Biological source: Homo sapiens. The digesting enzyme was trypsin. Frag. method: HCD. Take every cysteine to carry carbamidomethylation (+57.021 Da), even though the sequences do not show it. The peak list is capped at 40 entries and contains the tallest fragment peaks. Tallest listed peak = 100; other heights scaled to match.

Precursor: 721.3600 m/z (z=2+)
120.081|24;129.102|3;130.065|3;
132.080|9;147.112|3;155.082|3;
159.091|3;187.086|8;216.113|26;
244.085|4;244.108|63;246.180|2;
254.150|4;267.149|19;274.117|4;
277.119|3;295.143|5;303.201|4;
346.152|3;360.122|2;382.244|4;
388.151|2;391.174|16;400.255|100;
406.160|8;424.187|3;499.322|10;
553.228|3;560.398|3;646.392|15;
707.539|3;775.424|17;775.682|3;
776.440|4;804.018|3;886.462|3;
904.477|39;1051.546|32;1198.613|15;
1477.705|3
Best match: GWFFEEFVPGVK
Probability: 0.99
Theoretical neutral mass: 1440.7078 Da
Precursor mass error: -1.6 ppm
Share of listed intensity explained: 89%
Cleavages seen: 10 of 11
Protein: Tigger transposable element-derived protein 5 (TIGD5, Q53EQ6)
Taxon: Homo sapiens
Observed mass: 1440.705 Da
Peak identities: 147.112 = y1 | 246.180 = y2 | 303.201 = y3 | 400.255 = y4 | 499.322 = y5 | 646.392 = y6 | 775.424 = y7 | 904.477 = y8 | 1051.546 = y9 | 1198.613 = y10 | 244.108 = b2 | 391.174 = b3 | 129.102 = y1-H2O | 382.244 = y4-H2O | 886.462 = y8-H2O | 216.113 = a2 | 155.082 = internal PG | 254.150 = internal VPG | 267.149 = internal FF-CO | 277.119 = internal FE | 295.143 = internal FF | 388.151 = internal FEE-H2O | 406.160 = internal FEE | 424.187 = internal FFE | 553.228 = internal FFEE | 120.081 = F immonium | 159.091 = W immonium